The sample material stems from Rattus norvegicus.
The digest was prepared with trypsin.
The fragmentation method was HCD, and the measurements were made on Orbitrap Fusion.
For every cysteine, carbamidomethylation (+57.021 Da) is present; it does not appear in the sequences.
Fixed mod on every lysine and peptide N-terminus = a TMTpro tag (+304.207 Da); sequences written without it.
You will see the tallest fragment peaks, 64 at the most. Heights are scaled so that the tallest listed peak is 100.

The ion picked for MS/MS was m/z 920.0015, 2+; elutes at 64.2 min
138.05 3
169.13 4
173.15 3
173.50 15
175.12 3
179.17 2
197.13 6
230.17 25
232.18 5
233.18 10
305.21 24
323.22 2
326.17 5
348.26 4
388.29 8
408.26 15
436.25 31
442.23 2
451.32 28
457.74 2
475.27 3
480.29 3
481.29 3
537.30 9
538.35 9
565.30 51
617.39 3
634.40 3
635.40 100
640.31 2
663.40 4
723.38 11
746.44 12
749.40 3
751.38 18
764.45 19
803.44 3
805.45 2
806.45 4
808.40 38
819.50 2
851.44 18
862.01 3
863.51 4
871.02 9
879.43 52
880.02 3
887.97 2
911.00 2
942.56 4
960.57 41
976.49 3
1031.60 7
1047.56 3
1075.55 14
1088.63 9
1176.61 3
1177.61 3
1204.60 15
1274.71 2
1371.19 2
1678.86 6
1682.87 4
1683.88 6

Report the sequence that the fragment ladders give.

Precursor at m/z 920.0015 and 2+, hence neutral mass 1837.988 Da.

The y-ion series, read from the C-terminus, with a start of 19.018 (water plus a proton):
y1 451.32: +432.30 = K(+304.21)
y2 538.35: +87.03 = S
y3 635.40: +97.05 = P
y4 764.45: +129.05 = E
y5 863.51: +99.06 = V
y6 960.57: +97.06 = P
y7 1031.60: +71.03 = A
y8 1088.63: +57.03 = G
y9 1274.71: +186.08 = W
Whole peptide (MH+) minus the last y ion: 564.29 = a gap, perhaps E + M, after taking off the terminal +304.21

b ions, from the N-terminus, starting at a proton (1.007):
b1 436.25: +435.24 = M with the terminal +304.21
b2 565.30: +129.05 = E
b3 751.38: +186.08 = W
b4 808.40: +57.02 = G
b5 879.43: +71.03 = A
b6 976.49: +97.06 = P
b7 1075.55: +99.06 = V
b8 1204.60: +129.05 = E
Gap between the last b ion and the whole peptide (MH+, less water): 616.39 = unidentified residues

The peptide assignment is MEWGAPVEPSK, for which the calculated mass is 1837.989 Da.

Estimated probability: 99%
Identified fragments:
* 169.13 = int. PV-CO
* 197.13 = int. PV
* 305.21 = cleaved tag
* 326.17 = int. PVE
* 408.26 = a1
* 436.25 = b1
* 451.32 = y1
* 537.30 = a2
* 538.35 = y2
* 565.30 = b2
* 617.39 = y3-H2O
* 635.40 = y3
* 723.38 = a3
* 746.44 = y4-H2O
* 751.38 = b3
* 764.45 = y4
* 808.40 = b4
* 851.44 = a5
* 863.51 = y5
* 879.43 = b5
* 911.00 = prec-H2O²⁺
* 942.56 = y6-H2O
* 960.57 = y6
* 976.49 = b6
* 1031.60 = y7
* 1047.56 = a7
* 1075.55 = b7
* 1088.63 = y8
* 1176.61 = a8
* 1177.61 = a8 M+1
* 1204.60 = b8
* 1274.71 = y9